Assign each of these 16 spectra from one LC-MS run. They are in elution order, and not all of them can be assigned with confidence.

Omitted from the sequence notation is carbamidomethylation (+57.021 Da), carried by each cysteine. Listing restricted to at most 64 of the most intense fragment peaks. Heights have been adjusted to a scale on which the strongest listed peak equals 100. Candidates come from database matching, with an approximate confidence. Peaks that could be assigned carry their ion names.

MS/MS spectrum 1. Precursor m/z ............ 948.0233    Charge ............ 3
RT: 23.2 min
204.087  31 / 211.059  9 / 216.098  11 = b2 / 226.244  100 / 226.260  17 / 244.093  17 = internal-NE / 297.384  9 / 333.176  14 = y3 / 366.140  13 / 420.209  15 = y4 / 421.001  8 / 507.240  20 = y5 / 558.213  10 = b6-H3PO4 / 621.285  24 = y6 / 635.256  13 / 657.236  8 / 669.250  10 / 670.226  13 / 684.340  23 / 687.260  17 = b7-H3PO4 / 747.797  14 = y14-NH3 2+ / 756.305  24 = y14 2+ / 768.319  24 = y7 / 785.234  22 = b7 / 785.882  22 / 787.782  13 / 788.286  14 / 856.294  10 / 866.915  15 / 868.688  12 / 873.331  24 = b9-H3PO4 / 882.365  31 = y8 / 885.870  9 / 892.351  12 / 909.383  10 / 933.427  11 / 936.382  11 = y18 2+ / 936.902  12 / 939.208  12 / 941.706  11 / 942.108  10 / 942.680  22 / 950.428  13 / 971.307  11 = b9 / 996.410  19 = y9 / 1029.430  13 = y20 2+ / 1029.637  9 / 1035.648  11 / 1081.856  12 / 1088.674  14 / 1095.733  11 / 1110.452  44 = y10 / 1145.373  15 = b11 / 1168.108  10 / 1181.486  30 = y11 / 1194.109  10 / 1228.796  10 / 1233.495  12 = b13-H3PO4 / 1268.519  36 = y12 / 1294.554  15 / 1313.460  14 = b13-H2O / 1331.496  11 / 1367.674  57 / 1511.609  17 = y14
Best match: TNGS[Phospho]DTEGESSSVNESANNNM[Oxidation]NSSGEK
Confidence in the match: 75%
Could also be: TNGSDT[Phospho]EGESSSVNESANNNM[Oxidation]NSSGEK (15%)
Same sequence; the site is what is uncertain.
Measured neutral mass: 2841.048 Da

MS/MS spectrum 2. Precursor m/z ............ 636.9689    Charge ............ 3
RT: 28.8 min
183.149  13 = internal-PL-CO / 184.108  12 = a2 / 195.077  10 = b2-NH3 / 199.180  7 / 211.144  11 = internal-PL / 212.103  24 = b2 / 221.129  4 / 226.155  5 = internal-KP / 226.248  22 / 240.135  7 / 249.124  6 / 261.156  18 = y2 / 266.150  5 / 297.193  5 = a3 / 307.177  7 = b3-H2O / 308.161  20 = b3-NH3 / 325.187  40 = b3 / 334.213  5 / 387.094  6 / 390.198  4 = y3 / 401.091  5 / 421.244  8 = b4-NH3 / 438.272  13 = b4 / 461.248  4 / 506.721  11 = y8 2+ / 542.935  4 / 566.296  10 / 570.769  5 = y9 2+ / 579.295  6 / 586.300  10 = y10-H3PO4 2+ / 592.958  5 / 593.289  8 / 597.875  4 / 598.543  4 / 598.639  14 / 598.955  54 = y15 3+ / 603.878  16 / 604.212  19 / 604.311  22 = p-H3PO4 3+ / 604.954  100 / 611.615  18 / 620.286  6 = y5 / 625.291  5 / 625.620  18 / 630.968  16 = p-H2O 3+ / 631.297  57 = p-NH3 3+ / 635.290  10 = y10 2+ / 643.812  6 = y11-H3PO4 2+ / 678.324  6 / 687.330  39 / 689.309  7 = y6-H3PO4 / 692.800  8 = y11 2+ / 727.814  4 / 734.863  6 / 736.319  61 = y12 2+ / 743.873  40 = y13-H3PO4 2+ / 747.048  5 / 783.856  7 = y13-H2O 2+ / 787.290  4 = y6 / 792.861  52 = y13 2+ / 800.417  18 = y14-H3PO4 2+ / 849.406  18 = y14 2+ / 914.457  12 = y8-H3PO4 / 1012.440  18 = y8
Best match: NPLLSDEKPKS[Phospho]TEENK
Confidence in the match: 90%
Could also be: NPLLSDEKPKST[Phospho]EENK (5%)
Same sequence; the site is what is uncertain.
Precursor mass error: -1.5 ppm | Intensity explained: 63% | Measured neutral mass: 1907.885 Da | Stretches of unproven order: P9-K10, T12-E13, N15-K16

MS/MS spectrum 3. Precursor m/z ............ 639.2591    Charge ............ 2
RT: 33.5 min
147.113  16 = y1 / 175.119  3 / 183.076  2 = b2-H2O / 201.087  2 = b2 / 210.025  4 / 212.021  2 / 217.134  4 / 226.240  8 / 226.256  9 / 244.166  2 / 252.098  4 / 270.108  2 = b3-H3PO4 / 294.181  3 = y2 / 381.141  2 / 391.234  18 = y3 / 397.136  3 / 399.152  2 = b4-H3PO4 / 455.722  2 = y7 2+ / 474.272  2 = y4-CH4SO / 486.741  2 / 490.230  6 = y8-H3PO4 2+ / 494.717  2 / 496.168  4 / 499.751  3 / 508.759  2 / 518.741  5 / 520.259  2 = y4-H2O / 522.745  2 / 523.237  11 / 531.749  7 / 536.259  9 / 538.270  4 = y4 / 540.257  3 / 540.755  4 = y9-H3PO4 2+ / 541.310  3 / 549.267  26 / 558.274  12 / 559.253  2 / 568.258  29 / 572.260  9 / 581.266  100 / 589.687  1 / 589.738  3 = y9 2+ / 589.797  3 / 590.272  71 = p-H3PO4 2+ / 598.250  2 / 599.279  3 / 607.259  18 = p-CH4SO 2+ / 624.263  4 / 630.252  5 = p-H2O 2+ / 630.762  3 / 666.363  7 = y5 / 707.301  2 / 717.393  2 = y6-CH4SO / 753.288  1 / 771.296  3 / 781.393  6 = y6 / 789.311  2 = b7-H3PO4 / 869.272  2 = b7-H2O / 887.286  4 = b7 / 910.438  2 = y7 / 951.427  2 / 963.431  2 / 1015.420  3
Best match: [Acetyl]-GTS[Phospho]EDKM[Oxidation]PFK
Confidence in the match: 98%
Precursor mass error: -0.8 ppm | Intensity explained: 38% | Measured neutral mass: 1276.504 Da | Stretches of unproven order: none

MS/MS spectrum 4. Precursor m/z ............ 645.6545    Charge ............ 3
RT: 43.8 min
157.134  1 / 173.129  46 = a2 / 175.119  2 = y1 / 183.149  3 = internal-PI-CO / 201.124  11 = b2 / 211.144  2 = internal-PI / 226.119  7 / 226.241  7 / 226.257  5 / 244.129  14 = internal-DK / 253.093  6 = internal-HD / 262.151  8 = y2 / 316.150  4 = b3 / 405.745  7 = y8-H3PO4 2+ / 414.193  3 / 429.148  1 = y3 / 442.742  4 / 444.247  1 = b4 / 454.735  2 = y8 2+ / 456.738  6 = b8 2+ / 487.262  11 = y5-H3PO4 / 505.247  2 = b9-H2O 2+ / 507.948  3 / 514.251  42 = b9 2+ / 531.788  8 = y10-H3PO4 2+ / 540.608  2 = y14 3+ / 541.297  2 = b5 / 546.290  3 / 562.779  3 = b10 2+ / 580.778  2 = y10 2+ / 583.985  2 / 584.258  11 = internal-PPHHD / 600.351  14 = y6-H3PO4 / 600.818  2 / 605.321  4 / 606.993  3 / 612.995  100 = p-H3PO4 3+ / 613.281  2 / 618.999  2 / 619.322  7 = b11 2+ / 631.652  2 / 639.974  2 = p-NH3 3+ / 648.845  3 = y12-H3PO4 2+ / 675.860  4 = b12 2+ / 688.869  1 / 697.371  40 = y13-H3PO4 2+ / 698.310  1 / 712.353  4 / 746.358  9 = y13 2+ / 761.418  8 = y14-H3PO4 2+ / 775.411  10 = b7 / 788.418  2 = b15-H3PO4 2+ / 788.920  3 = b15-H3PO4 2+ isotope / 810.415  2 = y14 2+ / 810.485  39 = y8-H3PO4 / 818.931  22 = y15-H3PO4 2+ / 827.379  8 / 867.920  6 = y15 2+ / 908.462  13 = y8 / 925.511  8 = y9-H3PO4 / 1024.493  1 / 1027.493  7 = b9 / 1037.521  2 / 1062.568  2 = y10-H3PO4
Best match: SIDKPPHHDPILGVS[Phospho]SR
Confidence in the match: 98%
Precursor mass error: +0.3 ppm | Intensity explained: 88% | Measured neutral mass: 1933.942 Da | Stretches of unproven order: S1-I2, P6-H7, G13-V14

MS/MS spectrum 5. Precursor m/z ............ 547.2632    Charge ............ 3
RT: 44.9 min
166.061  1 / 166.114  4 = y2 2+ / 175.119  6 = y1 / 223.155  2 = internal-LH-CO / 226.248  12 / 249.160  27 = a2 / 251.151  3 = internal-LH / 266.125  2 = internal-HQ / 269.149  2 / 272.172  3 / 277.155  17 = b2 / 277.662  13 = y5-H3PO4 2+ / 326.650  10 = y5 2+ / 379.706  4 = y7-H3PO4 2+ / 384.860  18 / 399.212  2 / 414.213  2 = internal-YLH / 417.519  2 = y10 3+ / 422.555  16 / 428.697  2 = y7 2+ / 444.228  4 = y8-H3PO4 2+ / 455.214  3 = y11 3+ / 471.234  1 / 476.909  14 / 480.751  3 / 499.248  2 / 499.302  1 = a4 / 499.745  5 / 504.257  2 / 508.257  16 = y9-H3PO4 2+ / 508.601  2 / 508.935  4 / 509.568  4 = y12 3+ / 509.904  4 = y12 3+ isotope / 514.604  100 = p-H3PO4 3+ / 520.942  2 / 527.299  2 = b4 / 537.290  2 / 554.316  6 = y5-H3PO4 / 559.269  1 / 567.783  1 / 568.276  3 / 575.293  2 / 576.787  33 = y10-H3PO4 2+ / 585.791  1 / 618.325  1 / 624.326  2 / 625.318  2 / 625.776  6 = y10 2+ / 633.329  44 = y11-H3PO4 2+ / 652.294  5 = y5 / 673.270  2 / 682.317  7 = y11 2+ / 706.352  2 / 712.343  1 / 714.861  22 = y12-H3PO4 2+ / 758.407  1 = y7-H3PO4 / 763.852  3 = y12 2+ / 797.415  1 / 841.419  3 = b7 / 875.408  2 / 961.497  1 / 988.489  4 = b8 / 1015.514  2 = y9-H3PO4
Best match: IYLHQEGFPGS[Phospho]RR
Confidence in the match: 99%
Precursor mass error: +0.6 ppm | Intensity explained: 76% | Measured neutral mass: 1638.768 Da | Stretches of unproven order: Q5-E6, P9-S11

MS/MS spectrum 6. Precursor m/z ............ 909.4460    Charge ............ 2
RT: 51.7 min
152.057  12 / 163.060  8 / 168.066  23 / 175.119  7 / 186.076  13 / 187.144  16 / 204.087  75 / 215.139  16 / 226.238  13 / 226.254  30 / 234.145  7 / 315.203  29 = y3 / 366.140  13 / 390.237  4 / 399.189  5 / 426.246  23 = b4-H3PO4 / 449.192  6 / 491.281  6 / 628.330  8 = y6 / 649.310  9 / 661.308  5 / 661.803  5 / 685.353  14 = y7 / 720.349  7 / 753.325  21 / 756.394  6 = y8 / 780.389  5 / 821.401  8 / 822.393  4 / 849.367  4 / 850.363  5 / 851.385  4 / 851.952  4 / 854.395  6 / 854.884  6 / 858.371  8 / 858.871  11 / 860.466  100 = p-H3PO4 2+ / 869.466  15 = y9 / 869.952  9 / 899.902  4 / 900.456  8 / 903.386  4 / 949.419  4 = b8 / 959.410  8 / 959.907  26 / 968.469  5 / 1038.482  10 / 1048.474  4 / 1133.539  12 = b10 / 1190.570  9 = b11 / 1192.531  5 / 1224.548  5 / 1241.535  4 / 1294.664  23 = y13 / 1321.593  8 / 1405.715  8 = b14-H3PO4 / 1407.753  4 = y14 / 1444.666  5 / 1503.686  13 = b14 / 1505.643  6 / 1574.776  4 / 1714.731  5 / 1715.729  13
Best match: S[Phospho]RSLPAEQLAGPSEPAK
Confidence in the match: 65%
Could also be: SRS[Phospho]LPAEQLAGPSEPAK (25%)
Same sequence; the site is what is uncertain.
Measured neutral mass: 1816.877 Da

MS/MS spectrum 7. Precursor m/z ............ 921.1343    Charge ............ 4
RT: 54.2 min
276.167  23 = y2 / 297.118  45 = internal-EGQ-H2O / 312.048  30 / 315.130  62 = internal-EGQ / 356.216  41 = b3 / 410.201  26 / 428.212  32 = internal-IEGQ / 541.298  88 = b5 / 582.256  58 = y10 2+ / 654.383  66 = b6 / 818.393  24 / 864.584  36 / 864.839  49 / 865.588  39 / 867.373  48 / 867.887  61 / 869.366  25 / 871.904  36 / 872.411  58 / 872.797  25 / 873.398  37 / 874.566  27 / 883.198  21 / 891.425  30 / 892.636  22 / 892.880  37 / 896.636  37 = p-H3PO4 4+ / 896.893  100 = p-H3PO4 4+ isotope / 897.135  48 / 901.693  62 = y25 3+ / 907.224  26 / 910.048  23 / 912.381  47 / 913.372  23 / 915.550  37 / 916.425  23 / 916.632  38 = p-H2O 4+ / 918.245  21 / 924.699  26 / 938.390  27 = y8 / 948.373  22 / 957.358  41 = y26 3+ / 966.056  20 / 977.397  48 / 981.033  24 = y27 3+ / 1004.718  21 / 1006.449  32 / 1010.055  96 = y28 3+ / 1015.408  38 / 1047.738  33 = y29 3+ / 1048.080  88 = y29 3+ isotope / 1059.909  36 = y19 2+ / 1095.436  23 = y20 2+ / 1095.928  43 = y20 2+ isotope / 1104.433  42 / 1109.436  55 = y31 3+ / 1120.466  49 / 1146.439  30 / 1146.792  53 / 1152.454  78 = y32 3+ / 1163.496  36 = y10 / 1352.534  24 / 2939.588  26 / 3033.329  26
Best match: LIEGQISAS[Phospho]PASEEAGQNGHHASS[Phospho]PQAEEM[Oxidation]GETR
Confidence in the match: 55%
Could also be: LIEGQISAS[Phospho]PASEEAGQNGHHAS[Phospho]SPQAEEM[Oxidation]GETR (20%); LIEGQISASPAS[Phospho]EEAGQNGHHASS[Phospho]PQAEEM[Oxidation]GETR (5%)
Same sequence; the site is what is uncertain.
Measured neutral mass: 3680.508 Da

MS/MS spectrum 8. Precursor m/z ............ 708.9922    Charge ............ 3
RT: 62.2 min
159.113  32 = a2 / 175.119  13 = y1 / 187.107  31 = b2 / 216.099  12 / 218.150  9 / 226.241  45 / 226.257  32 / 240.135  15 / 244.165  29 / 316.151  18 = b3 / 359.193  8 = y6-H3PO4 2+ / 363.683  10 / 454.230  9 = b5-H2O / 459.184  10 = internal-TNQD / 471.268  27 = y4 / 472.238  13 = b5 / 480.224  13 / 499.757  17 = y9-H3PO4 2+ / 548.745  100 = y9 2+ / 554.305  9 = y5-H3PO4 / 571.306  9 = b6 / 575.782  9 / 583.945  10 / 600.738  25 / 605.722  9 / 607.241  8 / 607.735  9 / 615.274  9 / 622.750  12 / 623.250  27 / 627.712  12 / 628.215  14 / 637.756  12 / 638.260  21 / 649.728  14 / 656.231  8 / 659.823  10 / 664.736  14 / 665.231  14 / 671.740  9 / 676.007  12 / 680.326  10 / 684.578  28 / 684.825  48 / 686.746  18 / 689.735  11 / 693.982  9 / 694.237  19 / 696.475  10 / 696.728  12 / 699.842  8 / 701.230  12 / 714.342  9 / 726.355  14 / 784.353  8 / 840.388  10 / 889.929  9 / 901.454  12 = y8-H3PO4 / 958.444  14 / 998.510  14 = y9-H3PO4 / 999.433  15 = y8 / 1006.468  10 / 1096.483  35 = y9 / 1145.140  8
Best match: SVEVGVTNQDPPSYT[Phospho]PQAR
Confidence in the match: 98%
Precursor mass error: +1.1 ppm | Intensity explained: 35% | Measured neutral mass: 2123.955 Da | Stretches of unproven order: S1-V2, V4-G5, T7-D10, P12-T15, P16-A18

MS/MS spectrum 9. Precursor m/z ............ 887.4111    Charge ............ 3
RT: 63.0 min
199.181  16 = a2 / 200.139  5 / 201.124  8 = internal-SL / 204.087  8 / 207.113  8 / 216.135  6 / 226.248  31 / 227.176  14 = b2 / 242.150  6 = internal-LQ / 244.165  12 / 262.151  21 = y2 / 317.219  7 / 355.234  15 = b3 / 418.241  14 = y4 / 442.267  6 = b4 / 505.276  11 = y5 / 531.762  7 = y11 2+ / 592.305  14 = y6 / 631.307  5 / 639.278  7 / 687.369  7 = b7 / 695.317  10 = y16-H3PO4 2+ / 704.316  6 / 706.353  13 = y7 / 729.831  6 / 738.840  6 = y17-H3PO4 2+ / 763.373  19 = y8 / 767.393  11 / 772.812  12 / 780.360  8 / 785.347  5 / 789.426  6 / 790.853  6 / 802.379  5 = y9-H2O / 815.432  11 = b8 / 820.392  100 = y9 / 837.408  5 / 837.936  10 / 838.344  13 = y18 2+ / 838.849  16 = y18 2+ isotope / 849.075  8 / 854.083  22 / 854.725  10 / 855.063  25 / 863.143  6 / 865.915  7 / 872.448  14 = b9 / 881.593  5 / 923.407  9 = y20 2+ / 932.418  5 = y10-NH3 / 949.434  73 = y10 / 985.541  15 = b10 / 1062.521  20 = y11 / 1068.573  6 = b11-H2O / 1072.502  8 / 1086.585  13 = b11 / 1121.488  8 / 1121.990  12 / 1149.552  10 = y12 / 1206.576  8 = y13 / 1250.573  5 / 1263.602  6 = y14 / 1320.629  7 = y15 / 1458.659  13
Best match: ILQSSSAQGLTSS[Phospho]GGGSLEGGNSSGVSR
Confidence in the match: 70%
Could also be: ILQSSSAQGLTS[Phospho]SGGGSLEGGNSSGVSR (30%)
Same sequence; the site is what is uncertain.
Measured neutral mass: 2659.211 Da

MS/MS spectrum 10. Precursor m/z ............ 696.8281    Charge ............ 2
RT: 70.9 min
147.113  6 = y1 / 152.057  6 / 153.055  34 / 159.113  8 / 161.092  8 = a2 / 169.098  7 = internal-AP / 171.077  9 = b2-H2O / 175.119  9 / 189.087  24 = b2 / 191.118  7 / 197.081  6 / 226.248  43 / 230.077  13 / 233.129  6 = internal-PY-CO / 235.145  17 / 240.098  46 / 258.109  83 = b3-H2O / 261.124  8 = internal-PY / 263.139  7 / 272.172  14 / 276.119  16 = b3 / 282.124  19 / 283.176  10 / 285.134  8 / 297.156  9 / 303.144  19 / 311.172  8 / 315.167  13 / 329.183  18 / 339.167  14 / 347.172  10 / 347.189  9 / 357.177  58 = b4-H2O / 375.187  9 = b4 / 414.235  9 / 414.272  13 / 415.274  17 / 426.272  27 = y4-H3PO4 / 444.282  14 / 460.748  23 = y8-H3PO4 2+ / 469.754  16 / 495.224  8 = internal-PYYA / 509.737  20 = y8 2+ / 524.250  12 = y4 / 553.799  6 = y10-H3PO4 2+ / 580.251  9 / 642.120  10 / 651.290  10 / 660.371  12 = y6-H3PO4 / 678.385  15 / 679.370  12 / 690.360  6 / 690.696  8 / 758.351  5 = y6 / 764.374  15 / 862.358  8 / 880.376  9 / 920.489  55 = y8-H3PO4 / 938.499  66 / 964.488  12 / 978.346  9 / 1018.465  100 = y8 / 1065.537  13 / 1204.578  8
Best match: STSVPYYAPS[Phospho]IK
Confidence in the match: 99%
Precursor mass error: +3.0 ppm | Intensity explained: 45% | Measured neutral mass: 1391.642 Da | Stretches of unproven order: S1-T2, P5-Y6, Y7-A8, P9-I11

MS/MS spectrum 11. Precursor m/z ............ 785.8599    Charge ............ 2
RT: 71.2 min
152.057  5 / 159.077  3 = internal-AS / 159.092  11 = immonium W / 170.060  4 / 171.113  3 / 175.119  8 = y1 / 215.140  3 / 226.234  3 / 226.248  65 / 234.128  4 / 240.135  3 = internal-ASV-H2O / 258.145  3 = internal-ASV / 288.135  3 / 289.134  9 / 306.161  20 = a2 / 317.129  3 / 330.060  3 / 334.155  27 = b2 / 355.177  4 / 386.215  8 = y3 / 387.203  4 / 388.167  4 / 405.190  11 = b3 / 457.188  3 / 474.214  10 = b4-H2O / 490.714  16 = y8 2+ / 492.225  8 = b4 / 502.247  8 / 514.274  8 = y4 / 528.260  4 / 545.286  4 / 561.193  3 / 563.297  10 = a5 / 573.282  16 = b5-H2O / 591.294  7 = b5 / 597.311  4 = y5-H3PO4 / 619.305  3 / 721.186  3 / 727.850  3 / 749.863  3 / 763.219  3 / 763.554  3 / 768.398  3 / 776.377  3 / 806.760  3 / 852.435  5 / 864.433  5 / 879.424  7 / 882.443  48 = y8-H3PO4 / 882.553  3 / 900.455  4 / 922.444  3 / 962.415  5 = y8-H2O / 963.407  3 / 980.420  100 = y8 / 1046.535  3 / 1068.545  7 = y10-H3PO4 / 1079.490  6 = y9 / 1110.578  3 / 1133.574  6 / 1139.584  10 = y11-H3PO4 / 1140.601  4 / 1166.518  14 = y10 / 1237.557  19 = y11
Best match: WFASVPTST[Phospho]QPNR
Confidence in the match: 85%
Could also be: WFASVPTS[Phospho]TQPNR (10%)
Same sequence; the site is what is uncertain.
Precursor mass error: +4.8 ppm | Intensity explained: 64% | Measured neutral mass: 1569.705 Da | Stretches of unproven order: W1-F2, P6-T9, P11-N12

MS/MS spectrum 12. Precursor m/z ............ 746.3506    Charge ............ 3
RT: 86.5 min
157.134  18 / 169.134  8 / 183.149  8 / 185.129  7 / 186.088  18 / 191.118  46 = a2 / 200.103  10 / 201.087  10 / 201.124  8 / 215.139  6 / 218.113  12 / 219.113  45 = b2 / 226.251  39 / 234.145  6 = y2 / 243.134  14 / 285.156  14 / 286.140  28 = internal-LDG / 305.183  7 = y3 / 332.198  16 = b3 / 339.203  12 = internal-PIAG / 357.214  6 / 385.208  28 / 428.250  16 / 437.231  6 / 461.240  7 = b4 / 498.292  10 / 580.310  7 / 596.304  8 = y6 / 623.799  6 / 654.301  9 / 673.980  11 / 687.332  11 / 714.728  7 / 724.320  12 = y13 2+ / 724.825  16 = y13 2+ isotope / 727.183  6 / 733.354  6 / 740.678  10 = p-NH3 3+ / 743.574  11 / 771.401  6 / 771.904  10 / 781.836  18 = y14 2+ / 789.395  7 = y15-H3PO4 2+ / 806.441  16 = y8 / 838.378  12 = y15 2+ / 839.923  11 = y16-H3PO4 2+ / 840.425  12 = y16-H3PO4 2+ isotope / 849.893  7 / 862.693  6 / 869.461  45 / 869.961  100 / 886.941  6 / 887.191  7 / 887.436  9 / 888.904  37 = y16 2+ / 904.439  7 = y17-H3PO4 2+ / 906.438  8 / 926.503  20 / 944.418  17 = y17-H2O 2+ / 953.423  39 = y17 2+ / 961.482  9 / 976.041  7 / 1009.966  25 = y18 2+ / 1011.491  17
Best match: AFLETLDGSCRT[Phospho]PIAGYASK
Confidence in the match: 70%
Could also be: AFLETLDGS[Phospho]CRTPIAGYASK (30%)
Same sequence; the site is what is uncertain.
Measured neutral mass: 2236.030 Da

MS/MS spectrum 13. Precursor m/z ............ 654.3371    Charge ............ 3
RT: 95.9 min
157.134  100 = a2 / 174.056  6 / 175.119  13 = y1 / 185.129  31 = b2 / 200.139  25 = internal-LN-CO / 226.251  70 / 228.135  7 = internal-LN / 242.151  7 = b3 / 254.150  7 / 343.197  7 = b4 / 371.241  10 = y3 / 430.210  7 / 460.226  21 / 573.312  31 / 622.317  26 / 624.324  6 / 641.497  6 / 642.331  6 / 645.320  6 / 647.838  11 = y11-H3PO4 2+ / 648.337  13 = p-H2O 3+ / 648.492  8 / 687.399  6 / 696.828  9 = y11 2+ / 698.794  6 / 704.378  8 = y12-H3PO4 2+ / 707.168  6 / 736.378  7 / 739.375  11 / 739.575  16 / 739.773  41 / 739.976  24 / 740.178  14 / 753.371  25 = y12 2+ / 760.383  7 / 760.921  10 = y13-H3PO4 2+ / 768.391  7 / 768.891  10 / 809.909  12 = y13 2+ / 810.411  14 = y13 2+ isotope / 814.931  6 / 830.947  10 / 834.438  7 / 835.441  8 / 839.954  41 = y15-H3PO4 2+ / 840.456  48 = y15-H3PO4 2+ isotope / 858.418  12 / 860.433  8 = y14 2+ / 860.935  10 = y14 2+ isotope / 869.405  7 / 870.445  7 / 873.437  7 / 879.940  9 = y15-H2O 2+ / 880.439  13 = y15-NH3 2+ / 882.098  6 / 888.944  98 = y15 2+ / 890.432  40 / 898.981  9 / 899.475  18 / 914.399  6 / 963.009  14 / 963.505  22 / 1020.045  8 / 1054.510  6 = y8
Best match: AIGTLLNSHFLQQS[Phospho]PVR
Confidence in the match: 99%
Precursor mass error: -1.9 ppm | Intensity explained: 50% | Measured neutral mass: 1959.989 Da | Stretches of unproven order: A1-I2, N7-H9, F10-S14, P15-V16

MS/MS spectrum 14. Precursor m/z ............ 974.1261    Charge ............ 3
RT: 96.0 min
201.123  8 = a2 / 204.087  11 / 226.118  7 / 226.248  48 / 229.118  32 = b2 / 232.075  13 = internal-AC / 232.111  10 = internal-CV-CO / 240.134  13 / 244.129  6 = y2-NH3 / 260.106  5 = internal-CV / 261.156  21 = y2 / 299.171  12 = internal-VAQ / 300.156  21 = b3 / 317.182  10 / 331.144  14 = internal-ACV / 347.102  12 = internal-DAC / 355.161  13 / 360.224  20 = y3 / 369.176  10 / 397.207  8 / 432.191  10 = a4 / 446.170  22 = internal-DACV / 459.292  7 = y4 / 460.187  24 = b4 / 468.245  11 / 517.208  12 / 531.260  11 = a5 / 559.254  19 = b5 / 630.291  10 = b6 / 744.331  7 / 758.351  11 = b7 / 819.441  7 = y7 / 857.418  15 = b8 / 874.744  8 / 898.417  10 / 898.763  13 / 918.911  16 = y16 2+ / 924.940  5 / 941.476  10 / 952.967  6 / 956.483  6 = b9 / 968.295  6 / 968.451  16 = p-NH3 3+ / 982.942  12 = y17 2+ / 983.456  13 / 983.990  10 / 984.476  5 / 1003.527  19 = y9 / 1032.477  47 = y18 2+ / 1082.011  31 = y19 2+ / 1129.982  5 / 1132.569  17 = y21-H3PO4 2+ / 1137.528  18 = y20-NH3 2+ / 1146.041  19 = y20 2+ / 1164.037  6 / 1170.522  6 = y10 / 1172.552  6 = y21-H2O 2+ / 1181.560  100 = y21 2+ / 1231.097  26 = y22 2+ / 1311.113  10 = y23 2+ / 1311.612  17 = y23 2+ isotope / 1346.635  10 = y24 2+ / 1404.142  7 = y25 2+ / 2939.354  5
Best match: IDACVAQVVQSEAIEHS[Phospho]PSSCLVVNK
Confidence in the match: 98%
Precursor mass error: +2.0 ppm | Intensity explained: 73% | Measured neutral mass: 2919.356 Da | Stretches of unproven order: S11-H16, P18-S19, S20-L22, N25-K26

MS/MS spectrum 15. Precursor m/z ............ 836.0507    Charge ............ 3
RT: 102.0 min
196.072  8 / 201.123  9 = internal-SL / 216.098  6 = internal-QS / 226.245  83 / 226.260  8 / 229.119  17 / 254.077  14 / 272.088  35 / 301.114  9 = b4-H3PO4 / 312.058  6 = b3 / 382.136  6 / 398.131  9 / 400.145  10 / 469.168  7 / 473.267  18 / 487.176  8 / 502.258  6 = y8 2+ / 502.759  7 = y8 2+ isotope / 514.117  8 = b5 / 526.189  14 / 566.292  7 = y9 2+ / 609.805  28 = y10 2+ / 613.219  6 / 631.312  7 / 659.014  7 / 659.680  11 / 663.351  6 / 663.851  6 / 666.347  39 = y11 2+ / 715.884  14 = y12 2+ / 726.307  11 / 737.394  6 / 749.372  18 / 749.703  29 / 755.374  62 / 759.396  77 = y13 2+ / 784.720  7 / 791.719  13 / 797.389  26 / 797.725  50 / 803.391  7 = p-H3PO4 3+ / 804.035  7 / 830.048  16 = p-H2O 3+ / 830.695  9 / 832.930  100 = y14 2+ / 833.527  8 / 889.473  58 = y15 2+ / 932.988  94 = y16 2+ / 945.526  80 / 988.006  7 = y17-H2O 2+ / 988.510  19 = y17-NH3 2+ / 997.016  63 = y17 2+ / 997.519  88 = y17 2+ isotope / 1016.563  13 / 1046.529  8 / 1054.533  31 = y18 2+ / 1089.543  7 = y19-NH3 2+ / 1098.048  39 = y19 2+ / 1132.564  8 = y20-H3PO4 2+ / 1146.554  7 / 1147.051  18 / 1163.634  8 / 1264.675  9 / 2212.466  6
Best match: GSS[Phospho]SDQSLFSVLSQCSQLRPSR
Confidence in the match: 70%
Could also be: GS[Phospho]SSDQSLFSVLSQCSQLRPSR (25%)
Same sequence; the site is what is uncertain.
Measured neutral mass: 2505.130 Da
Likely co-fragmented peptide: VETGMIKPGMVVTFAPTGLTTEVK [z=3] - b2 229.119, b6 631.312, y9 945.526, y10 1016.563, y11 1163.634, y12 1264.675

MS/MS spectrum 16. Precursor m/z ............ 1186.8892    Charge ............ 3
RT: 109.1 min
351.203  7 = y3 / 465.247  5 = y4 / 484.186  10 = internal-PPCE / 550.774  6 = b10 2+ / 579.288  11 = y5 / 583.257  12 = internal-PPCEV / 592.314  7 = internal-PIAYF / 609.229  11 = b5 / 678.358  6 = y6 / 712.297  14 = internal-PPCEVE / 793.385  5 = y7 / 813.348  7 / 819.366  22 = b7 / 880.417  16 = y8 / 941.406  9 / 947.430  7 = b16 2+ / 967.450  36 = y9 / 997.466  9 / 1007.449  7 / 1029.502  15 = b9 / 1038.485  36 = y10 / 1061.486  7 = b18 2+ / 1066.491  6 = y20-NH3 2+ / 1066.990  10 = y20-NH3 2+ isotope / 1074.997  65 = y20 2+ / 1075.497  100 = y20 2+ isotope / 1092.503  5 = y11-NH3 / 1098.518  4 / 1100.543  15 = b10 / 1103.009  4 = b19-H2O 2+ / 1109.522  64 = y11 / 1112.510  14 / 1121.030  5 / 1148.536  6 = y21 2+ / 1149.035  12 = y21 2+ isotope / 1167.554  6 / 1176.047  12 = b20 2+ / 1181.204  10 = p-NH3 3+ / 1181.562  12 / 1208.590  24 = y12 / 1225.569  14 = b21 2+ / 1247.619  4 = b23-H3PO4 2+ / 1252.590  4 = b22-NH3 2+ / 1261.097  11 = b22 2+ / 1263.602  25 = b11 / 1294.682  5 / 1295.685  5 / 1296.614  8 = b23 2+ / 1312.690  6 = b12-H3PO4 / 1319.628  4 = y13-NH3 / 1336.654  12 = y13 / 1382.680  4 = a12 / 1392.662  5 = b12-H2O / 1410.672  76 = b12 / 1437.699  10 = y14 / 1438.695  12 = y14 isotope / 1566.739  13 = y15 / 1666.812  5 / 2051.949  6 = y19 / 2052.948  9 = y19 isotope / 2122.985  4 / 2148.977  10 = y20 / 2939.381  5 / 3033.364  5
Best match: KSS[Phospho]PEPLPIAYFPPCEVETQVAASSDVNNGFK
Confidence in the match: 75%
Could also be: KS[Phospho]SPEPLPIAYFPPCEVETQVAASSDVNNGFK (20%)
Same sequence; the site is what is uncertain.
Measured neutral mass: 3557.646 Da

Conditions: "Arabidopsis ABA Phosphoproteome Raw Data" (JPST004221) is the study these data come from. The sample material stems from Arabidopsis thaliana. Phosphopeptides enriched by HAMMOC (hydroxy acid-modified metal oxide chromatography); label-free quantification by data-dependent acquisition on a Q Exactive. The sample: strain: Col-0; genotype: wild type; material: shoot; treatment: abscisic acid (ABA); dose: 50 µM; time: 90 min; extract: phosphopeptide enrichment (HAMMOC). The enzyme used for digestion was trypsin. For these measurements the instrument was Q Exactive and fragmentation was done by HCD.